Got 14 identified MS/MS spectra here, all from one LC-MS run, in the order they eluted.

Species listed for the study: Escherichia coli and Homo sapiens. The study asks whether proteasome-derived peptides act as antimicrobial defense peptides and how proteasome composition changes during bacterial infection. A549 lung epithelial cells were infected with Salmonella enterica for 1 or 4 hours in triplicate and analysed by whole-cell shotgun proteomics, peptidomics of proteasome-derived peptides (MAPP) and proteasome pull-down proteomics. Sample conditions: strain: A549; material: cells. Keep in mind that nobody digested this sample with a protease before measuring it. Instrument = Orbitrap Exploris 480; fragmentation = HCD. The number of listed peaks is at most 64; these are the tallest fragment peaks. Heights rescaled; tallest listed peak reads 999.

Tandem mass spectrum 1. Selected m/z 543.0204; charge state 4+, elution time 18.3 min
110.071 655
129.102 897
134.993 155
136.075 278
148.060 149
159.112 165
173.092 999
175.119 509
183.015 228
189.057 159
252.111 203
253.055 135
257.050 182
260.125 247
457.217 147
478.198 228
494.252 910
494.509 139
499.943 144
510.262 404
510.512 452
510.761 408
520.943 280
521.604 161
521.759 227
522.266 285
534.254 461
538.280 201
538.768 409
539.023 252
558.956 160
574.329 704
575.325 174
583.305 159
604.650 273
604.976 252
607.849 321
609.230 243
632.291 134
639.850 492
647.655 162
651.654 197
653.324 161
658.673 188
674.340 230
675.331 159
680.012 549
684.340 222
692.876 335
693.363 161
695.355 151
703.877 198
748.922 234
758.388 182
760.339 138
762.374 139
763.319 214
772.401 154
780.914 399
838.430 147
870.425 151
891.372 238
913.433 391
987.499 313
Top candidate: MPEHNPGQMGGTM[+15.9949]RLGKRR
How sure: confident, 98%
Share of listed intensity explained: 40%
Order not shown by the fragments: P6-G7, G10-R18
Explained peaks:
175.119 → y1+ +R
574.329 → y10++
639.850 → y11++ +M
703.877 → y12++ +Q
780.914 → y14++ +PG
520.943 → y14+++
558.956 → y15+++ +N
604.650 → y16+++ +H
647.655 → y17+++ +E
680.012 → y18+++ +P
510.262 → y18++++
763.319 → b7+
891.372 → b8+ +Q
607.849 → y11-CH4SO++
695.355 → y12-NH3++
772.401 → y14-NH3++
538.768 → parent-NH3++++
110.071 → imm H
510.512 → y18++++ iso1
510.761 → y18++++ iso2
539.023 → parent-NH3++++ iso1

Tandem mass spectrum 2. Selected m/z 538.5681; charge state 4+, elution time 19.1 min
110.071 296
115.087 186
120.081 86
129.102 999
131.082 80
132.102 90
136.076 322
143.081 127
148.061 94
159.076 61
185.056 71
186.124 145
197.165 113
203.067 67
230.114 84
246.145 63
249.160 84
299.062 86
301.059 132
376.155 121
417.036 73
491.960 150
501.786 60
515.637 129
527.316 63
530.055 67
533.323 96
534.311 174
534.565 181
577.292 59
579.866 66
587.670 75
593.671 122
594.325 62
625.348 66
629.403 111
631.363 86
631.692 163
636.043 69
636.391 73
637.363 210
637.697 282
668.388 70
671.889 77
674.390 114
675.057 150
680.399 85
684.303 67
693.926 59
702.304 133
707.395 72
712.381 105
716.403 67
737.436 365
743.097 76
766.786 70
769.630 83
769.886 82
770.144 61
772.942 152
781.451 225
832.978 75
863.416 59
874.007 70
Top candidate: KLYGKPIRVNKASAHNKNL
How sure: fairly confident, 90%
Share of listed intensity explained: 30%
Order not shown by the fragments: G4-K5, P6-A14, H15-K17
Explained peaks:
132.102 → y1+ +L
246.145 → y2+ +N
625.348 → y5+ +HNK
781.451 → y14++
874.007 → y16++ +GK
637.363 → y17+++ +Y
675.057 → y18+++ +L
636.043 → b17+++
772.942 → y14-NH3++
534.311 → parent-NH3++++
230.114 → internal ASA
110.071 → imm H
136.076 → imm Y
534.565 → parent-NH3++++ iso1
637.697 → y17+++ iso1

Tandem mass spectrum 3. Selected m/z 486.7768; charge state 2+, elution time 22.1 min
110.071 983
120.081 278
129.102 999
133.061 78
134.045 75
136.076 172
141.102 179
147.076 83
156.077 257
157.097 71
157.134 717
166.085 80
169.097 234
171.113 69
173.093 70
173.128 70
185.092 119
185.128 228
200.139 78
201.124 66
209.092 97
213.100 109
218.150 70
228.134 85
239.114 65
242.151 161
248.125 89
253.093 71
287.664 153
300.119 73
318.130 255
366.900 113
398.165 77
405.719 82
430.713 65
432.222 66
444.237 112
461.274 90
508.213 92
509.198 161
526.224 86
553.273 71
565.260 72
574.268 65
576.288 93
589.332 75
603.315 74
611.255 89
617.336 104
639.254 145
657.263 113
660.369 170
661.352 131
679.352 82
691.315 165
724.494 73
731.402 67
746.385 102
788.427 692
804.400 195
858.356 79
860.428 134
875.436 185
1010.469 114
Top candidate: ALGAAQATAKA
How sure: confident, 99%
Share of listed intensity explained: 24%
Order not shown by the fragments: A1-L2, A7-A9, K10-A11
Explained peaks:
218.150 → y2+ +KA
461.274 → y5+ +ATA
589.332 → y6+ +Q
660.369 → y7+ +A
731.402 → y8+ +A
788.427 → y9+ +G
185.128 → b2+ +AL
242.151 → b3+ +G
200.139 → y2-H2O+
201.124 → y2-NH3+
157.134 → a2+

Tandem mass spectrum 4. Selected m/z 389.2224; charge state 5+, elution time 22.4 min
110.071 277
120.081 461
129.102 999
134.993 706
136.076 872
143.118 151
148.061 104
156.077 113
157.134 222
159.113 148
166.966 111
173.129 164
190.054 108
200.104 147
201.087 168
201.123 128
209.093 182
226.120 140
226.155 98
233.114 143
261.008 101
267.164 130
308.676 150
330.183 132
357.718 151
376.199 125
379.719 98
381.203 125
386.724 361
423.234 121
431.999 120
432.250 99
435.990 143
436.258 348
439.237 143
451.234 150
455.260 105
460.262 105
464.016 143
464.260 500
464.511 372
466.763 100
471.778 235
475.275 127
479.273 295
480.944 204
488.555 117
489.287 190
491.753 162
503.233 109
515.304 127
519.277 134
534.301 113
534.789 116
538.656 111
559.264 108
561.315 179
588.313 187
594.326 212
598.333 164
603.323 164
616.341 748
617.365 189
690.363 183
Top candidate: AQEAVKKGSTAVGVRGRDI
How sure: fairly confident, 90%
Share of listed intensity explained: 18%
Order not shown by the fragments: A1-Q2, A4-K7, G8-T10, G13-V14, R15-I19
Explained peaks:
616.341 → y5+
308.676 → y5++
386.724 → y7++ +GV
436.258 → y8++ +V
471.778 → y9++ +A
594.326 → y12++ +GST
538.656 → y16+++
200.104 → b2+ +AQ
598.333 → y5-H2O+

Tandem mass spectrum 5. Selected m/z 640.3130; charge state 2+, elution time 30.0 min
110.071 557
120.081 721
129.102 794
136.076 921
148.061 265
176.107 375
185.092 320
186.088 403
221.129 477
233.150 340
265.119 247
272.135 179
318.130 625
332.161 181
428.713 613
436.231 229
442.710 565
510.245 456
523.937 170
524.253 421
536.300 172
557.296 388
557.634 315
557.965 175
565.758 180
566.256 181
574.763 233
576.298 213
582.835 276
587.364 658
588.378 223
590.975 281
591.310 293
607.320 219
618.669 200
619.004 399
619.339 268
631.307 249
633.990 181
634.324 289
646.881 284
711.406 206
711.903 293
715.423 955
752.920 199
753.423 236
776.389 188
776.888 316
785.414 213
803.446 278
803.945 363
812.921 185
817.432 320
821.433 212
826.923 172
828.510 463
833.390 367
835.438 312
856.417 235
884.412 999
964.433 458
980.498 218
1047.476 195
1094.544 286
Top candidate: ANNYARGHYTI
How sure: confident, 99%
Share of listed intensity explained: 27%
Order not shown by the fragments: A1-N2, A5-H8
Explained peaks:
233.150 → y2+ +TI
817.432 → y7+
980.498 → y8+ +Y
1094.544 → y9+ +N
186.088 → b2+ +AN
884.412 → b8+
442.710 → b8++
1047.476 → b9+ +Y
574.763 → b10++ +T
565.758 → b10-H2O++
566.256 → b10-NH3++
272.135 → a3+
856.417 → a8+
631.307 → parent-H2O++
110.071 → imm H
136.076 → imm Y

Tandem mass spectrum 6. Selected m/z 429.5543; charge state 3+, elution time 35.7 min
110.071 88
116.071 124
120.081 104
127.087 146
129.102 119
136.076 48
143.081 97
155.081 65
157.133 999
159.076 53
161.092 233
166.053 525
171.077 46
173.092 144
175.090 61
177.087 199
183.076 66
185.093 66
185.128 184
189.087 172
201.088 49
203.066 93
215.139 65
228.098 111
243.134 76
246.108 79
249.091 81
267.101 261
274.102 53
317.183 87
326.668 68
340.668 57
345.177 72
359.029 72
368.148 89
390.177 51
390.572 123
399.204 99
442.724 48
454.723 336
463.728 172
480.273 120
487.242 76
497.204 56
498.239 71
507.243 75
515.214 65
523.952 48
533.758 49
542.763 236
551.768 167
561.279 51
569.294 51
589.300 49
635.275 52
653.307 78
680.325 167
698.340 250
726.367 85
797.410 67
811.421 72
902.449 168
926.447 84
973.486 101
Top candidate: AIEAGFRHIDSA
How sure: fairly confident, 90%
Share of listed intensity explained: 32%
Order not shown by the fragments: A1-I2, G5-F6, R7-D10, S11-A12
Explained peaks:
177.087 → y2+ +SA
902.449 → y8+
973.486 → y9+ +A
487.242 → y9++
551.768 → y10++ +E
185.128 → b2+ +AI
589.300 → b6+
159.076 → y2-H2O+
274.102 → y3-H2O+
442.724 → y8-H2O++
542.763 → y10-H2O++
157.133 → a2+
110.071 → imm H
120.081 → imm F

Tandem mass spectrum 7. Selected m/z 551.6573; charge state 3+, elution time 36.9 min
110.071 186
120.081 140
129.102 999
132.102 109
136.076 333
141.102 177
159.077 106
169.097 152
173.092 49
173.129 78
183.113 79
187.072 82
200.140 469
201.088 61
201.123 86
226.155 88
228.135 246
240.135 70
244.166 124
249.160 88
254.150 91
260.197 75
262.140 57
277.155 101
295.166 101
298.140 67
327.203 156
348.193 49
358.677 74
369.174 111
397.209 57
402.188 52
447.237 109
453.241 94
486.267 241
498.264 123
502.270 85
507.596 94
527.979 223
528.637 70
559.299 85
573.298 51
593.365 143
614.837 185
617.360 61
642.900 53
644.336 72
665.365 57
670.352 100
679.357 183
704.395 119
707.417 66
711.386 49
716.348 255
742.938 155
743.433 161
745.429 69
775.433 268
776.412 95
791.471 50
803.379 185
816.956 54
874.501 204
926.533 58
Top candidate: APAEVPKSKALEATKL
How sure: fairly confident, 90%
Share of listed intensity explained: 18%
Order not shown by the fragments: P6-T14
Explained peaks:
132.102 → y1+ +L
260.197 → y2+ +K
593.365 → y11++
642.900 → y12++ +V
707.417 → y13++ +E
742.938 → y14++ +A
791.471 → y15++ +P
527.979 → y15+++
169.097 → b2+ +AP
240.135 → b3+ +A
369.174 → b4+ +E
141.102 → a2+
743.433 → y14++ iso1

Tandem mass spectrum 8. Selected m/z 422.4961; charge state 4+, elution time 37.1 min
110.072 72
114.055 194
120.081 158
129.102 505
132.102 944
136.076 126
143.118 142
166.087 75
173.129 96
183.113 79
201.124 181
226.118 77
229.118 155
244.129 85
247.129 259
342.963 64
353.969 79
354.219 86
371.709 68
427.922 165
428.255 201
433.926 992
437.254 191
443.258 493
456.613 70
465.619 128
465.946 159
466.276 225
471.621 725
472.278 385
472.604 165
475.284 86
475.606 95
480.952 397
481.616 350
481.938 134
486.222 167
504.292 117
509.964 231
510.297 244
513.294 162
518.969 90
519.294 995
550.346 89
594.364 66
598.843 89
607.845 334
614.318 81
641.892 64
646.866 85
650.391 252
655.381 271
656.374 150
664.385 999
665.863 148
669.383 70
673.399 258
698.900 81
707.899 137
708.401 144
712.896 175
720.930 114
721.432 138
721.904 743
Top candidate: [+42.0106]-ADKEKKKKESILDL
How sure: confident, 99%
Share of listed intensity explained: 38%
Order not shown by the fragments: D2-E4, K7-S10
Explained peaks:
132.102 → y1+ +L
247.129 → y2+ +D
114.055 → b1+ +[+42.0106]-A
486.222 → b4+ +DKE
614.318 → b5+ +K
371.709 → b6++ +K
607.845 → b10++
664.385 → b11++ +I
443.258 → b11+++
720.930 → b12++ +L
480.952 → b12+++
519.294 → b13+++ +D
229.118 → y2-H2O+
721.432 → y12-NH3++
655.381 → b11-H2O++

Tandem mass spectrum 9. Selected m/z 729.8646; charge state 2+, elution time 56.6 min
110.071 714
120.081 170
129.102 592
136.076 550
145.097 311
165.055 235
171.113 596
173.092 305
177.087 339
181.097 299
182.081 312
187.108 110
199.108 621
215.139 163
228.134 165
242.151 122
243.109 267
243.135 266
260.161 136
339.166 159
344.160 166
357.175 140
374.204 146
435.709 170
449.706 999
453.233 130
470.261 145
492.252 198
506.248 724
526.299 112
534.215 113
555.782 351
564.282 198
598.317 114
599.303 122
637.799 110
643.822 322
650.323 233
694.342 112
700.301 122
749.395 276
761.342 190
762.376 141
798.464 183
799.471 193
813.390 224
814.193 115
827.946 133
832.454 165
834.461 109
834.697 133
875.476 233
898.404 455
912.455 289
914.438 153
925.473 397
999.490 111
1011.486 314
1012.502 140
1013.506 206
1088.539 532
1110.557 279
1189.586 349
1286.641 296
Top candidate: ATPTYGDLNHLVSA
How sure: confident, 99%
Share of listed intensity explained: 27%
Order not shown by the fragments: G6-N9, H10-V12, S13-A14
Explained peaks:
177.087 → y2+ +SA
526.299 → y5+ +HLV
925.473 → y9+
1088.539 → y10+ +Y
1189.586 → y11+ +T
1286.641 → y12+ +P
643.822 → y12++
694.342 → y13++ +T
173.092 → b2+ +AT
145.097 → a2+
242.151 → a3+
110.071 → imm H
136.076 → imm Y

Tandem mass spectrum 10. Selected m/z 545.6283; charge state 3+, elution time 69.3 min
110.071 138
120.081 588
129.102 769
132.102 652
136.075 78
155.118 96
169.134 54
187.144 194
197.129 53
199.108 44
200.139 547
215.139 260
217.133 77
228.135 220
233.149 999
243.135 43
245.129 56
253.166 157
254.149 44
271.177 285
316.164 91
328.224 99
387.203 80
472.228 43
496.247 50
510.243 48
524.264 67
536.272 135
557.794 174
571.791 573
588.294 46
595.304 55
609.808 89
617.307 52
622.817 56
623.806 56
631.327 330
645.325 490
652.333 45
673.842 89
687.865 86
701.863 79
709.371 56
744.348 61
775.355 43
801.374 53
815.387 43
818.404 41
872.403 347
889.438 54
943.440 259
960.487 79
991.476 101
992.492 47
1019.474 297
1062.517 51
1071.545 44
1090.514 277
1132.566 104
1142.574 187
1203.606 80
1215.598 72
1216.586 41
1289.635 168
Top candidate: AKAPFAAHGYGAFLTL
How sure: fairly confident, 90%
Share of listed intensity explained: 57%
Order not shown by the fragments: A1-K2, P4-G11
Explained peaks:
132.102 → y1+ +L
233.149 → y2+ +T
200.139 → b2+ +AK
271.177 → b3+ +A
1071.545 → b11+
536.272 → b11++
1142.574 → b12+ +A
571.791 → b12++
1289.635 → b13+ +F
645.325 → b13++
701.863 → b14++ +L
215.139 → y2-H2O+
328.224 → y3-H2O+
960.487 → y9-H2O+
673.842 → y13-H2O++
709.371 → y14-H2O++
253.166 → b3-H2O+
254.149 → b3-NH3+
217.133 → internal PF-CO
245.129 → internal PF
316.164 → internal APF
387.203 → internal APFA
524.264 → internal PFAAH
110.071 → imm H
120.081 → imm F
136.075 → imm Y

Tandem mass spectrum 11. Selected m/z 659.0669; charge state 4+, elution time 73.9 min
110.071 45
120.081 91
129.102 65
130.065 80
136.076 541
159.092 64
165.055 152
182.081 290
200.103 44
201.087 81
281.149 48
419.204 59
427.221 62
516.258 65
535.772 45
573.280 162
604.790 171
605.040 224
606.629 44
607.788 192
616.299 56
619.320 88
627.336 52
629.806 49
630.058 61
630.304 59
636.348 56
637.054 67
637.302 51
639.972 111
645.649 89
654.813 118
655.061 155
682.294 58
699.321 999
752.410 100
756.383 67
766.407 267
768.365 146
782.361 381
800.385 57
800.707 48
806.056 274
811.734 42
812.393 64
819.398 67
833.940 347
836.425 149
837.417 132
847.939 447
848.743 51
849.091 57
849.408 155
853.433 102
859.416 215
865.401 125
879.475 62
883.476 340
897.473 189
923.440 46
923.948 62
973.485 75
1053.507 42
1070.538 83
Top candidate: RGPSWDPFRDWYPHSRLFDQA
How sure: fairly confident, 90%
Share of listed intensity explained: 44%
Order not shown by the fragments: R1-D6, P7-D10, W11-Y12, S15-D19
Explained peaks:
836.425 → y7+
973.485 → y8+ +H
1070.538 → y9+ +P
535.772 → y9++
645.649 → y15+++
699.321 → b6+
607.788 → b10++
782.361 → b12++ +WY
806.056 → b19+++
848.743 → b20+++ +Q
200.103 → y2-H2O+
201.087 → y2-NH3+
819.398 → y7-NH3+
1053.507 → y9-NH3+
682.294 → b6-NH3+
654.813 → parent-NH3++++
419.204 → internal FRD
516.258 → internal DPFR
865.401 → internal PFRDWY
110.071 → imm H
120.081 → imm F
136.076 → imm Y
159.092 → imm W
655.061 → parent-NH3++++ iso1

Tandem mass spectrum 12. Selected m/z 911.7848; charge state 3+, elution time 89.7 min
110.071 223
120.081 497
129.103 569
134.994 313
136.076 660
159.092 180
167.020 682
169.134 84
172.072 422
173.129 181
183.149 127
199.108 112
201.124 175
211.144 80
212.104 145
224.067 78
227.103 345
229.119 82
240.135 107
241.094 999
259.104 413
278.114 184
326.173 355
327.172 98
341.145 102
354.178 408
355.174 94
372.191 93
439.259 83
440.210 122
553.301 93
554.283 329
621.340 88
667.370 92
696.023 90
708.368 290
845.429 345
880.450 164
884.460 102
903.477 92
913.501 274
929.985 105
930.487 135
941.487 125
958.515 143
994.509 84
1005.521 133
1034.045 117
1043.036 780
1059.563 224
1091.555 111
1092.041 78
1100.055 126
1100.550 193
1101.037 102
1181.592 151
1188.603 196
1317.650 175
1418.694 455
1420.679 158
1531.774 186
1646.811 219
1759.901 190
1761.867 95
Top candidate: NGSIYNPEVLDITEETLHSRFLEG
How sure: confident, 99%
Share of listed intensity explained: 73%
Order not shown by the fragments: N1-G2, R20-G24
Explained peaks:
621.340 → y5+
708.368 → y6+ +S
845.429 → y7+ +H
958.515 → y8+ +L
1059.563 → y9+ +T
1188.603 → y10+ +E
1317.650 → y11+ +E
1418.694 → y12+ +T
1531.774 → y13+ +I
1646.811 → y14+ +D
1759.901 → y15+ +L
880.450 → y15++
929.985 → y16++ +V
994.509 → y17++ +E
1043.036 → y18++ +P
1100.055 → y19++ +N
1181.592 → y20++ +Y
172.072 → b2+ +NG
259.104 → b3+ +S
372.191 → b4+ +I
941.487 → y8-NH3+
1091.555 → y19-NH3++
241.094 → b3-H2O+
354.178 → b4-H2O+
173.129 → internal SI-CO
199.108 → internal PE-CO
201.124 → internal SI
212.104 → internal NP
227.103 → internal PE
229.119 → internal EV
278.114 → internal YN
326.173 → internal PEV
341.145 → internal NPE
439.259 → internal PEVL
554.283 → internal PEVLD
667.370 → internal PEVLDI
110.071 → imm H
120.081 → imm F
136.076 → imm Y
930.487 → y16++ iso1
1100.550 → y19++ iso1

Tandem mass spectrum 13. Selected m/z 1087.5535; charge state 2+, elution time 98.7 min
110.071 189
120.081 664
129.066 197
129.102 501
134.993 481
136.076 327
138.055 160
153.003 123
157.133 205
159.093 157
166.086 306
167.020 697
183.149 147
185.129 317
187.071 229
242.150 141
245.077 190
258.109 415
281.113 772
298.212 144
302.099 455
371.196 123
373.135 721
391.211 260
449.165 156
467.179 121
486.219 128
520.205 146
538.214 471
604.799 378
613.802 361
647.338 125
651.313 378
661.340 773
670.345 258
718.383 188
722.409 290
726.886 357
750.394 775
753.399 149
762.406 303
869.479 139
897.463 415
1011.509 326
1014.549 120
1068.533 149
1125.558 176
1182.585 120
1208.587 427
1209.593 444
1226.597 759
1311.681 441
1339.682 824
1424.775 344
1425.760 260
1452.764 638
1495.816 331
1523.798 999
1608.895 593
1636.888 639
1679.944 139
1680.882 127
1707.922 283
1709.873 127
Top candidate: RFSPYVFNGGTILAIAGEDF
How sure: confident, 98%
Share of listed intensity explained: 79%
Order not shown by the fragments: R1-S3, P4-V6, G17-E18
Explained peaks:
166.086 → y1+ +F
281.113 → y2+ +D
467.179 → y4+ +GE
538.214 → y5+ +A
391.211 → b3+ +RFS
750.394 → b6+ +PYV
897.463 → b7+ +F
1011.509 → b8+ +N
1068.533 → b9+ +G
1125.558 → b10+ +G
1226.597 → b11+ +T
613.802 → b11++
1339.682 → b12+ +I
670.345 → b12++
1452.764 → b13+ +L
726.886 → b13++
1523.798 → b14+ +A
762.406 → b14++
1636.888 → b15+ +I
1707.922 → b16+ +A
449.165 → y4-H2O+
520.205 → y5-H2O+
1208.587 → b11-H2O+
604.799 → b11-H2O++
661.340 → b12-H2O++
753.399 → b14-H2O++
1311.681 → a12+
1424.775 → a13+
1495.816 → a14+
1608.895 → a15+
129.066 → internal AG
157.133 → internal LA-CO
185.129 → internal LA
187.071 → internal GE
242.150 → internal IAG
245.077 → internal ED
258.109 → internal AGE
298.212 → internal ILA
302.099 → internal GED
371.196 → internal IAGE
373.135 → internal AGED
120.081 → imm F
136.076 → imm Y
1209.593 → b11-H2O+ iso1

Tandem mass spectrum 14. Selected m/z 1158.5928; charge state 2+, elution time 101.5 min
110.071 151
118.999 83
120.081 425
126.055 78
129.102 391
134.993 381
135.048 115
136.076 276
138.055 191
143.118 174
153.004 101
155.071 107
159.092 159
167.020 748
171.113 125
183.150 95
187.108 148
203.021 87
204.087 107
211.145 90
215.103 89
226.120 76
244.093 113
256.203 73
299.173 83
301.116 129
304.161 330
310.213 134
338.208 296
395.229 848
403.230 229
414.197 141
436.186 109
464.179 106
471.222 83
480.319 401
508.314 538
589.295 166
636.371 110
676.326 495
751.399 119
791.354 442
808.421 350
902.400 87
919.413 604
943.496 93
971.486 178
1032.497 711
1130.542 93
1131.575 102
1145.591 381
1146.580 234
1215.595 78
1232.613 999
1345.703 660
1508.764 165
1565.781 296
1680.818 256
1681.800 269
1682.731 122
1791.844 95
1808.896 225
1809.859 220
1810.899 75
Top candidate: [-17.0265]-QLIGIQDGYLSLLQDSGEVRE
How sure: confident, 99%
Share of listed intensity explained: 66%
Order not shown by the fragments: Q1-I3, G17-E18, R20-E21
Explained peaks:
304.161 → y2+ +RE
403.230 → y3+ +V
589.295 → y5+ +GE
676.326 → y6+ +S
791.354 → y7+ +D
919.413 → y8+ +Q
1032.497 → y9+ +L
1145.591 → y10+ +L
1232.613 → y11+ +S
1345.703 → y12+ +L
1508.764 → y13+ +Y
1565.781 → y14+ +G
1680.818 → y15+ +D
338.208 → b3+ +[-17.0265]-QLI
395.229 → b4+ +G
508.314 → b5+ +I
636.371 → b6+ +Q
751.399 → b7+ +D
808.421 → b8+ +G
971.486 → b9+ +Y
1215.595 → y11-NH3+
1791.844 → y16-NH3+
310.213 → a3+
480.319 → a5+
943.496 → a9+
143.118 → internal IG-CO
171.113 → internal IG
244.093 → internal QD
299.173 → internal GIQ
301.116 → internal QDG
414.197 → internal GIQD
464.179 → internal QDGY
136.076 → imm Y